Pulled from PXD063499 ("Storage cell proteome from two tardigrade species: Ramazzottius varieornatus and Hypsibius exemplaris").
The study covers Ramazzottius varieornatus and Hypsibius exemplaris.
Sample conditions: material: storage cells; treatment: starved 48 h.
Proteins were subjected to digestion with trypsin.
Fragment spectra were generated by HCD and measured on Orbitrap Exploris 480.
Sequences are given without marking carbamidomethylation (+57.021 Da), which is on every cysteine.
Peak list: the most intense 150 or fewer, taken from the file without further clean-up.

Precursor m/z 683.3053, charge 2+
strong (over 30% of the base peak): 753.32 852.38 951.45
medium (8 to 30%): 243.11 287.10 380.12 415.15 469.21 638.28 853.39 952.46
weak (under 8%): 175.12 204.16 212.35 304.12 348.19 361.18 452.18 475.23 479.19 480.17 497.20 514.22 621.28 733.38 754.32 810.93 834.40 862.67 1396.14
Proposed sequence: GDNQVVDYNGER, almost certain
PTMs: none
Chemical formula: C55H84N18O23
Monoisotopic mass: 1364.5957 Da
Error: +0.3 ppm
From protein: Protein disulfide-isomerase (BV898_18808, A0A9X6NJJ5)
Residues: 444-455
Measured neutral mass: 1364.596 Da
Residues whose order the peaks leave open: G1-N3, G10-E11
Peak labels:
y1	175.12
y3	361.18
y4	475.23
y5	638.28
y6	753.32
y7	852.38
y8	951.45
b3	287.10
b4	415.15
b5	514.22
b5-NH3	497.20
int NQ	243.11
y6 M+1	754.32
y7 M+1	853.39
y8 M+1	952.46